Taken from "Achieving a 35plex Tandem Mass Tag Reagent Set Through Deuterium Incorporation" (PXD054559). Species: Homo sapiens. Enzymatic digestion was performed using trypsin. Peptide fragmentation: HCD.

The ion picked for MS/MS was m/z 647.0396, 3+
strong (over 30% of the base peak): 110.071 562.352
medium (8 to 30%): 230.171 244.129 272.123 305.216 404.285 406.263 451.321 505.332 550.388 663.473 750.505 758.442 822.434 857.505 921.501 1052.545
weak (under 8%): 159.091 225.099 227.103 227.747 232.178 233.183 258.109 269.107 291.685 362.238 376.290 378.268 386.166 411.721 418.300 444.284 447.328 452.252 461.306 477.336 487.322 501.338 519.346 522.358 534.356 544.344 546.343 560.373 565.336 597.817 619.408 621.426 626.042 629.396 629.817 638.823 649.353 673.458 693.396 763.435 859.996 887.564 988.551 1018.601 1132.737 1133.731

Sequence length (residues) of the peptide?
11 residues.

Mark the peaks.
451.321 y1, 550.388 y2, 663.473 y3, 750.505 y4, 887.564 y5, 444.284 y5^2+, 1018.601 y6, 452.252 b1, 565.336 b2, 693.396 b3, 822.434 b4, 921.501 b5, 1052.545 b6, 638.823 b8^2+, 501.338 b2-CH4SO, 629.396 b3-CH4SO, 758.442 b4-CH4SO, 857.505 b5-CH4SO, 988.551 b6-CH4SO, 629.817 b8-H2O^2+, 110.071 imm. H, 305.216 tag ion

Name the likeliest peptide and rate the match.
(+304.21)-M(+15.99)IQEVMHSLVK(+304.21)
P(correct): 0.99
Close rivals: none

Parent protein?
Exocyst complex component 2 (EXOC2, Q96KP1), residues 505 to 515.

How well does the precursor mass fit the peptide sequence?
theoretical_mz=647.0382; error=+2.2 ppm.

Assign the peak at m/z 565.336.
Assignment for m/z 565.336: b2, i.e. the first 2 residues (MI), charge 1+.